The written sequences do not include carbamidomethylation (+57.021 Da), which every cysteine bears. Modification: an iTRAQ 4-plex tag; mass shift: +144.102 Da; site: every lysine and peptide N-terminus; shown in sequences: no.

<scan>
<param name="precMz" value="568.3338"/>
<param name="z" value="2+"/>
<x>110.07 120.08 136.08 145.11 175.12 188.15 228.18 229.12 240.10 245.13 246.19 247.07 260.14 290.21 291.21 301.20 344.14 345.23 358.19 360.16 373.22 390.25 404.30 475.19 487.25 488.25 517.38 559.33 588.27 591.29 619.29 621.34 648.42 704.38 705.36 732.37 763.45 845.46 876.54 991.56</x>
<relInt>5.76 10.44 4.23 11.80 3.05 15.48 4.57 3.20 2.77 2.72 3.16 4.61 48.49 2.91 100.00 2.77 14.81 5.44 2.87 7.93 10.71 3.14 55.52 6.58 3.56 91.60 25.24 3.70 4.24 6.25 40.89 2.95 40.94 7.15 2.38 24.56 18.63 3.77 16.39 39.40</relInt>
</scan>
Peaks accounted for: 291.21 = y1, 404.30 = y2, 517.38 = y3, 648.42 = y4, 763.45 = y5, 876.54 = y6, 260.14 = b1, 373.22 = b2, 488.25 = b3, 619.29 = b4, 732.37 = b5, 845.46 = b6, 345.23 = a2, 591.29 = a4, 704.38 = a5, 559.33 = precursor-H2O++, 229.12 = internal-LD, 245.13 = internal-ML, 247.07 = internal-DM, 360.16 = internal-LDM, 145.11 = tag ion
Peptide: DLDMLIK (0.99)
Formula: C45[13C]6H90N10[15N]2O14S | Monoisotopic mass: 1134.6562 Da | Mass error: -2.8 ppm | Explained intensity: 80% | Order taken from the database: none

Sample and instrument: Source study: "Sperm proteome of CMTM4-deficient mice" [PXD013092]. The biological material was derived from Mus musculus. The proteins underwent trypsin digestion. Mass spectrometer used: Q Exactive.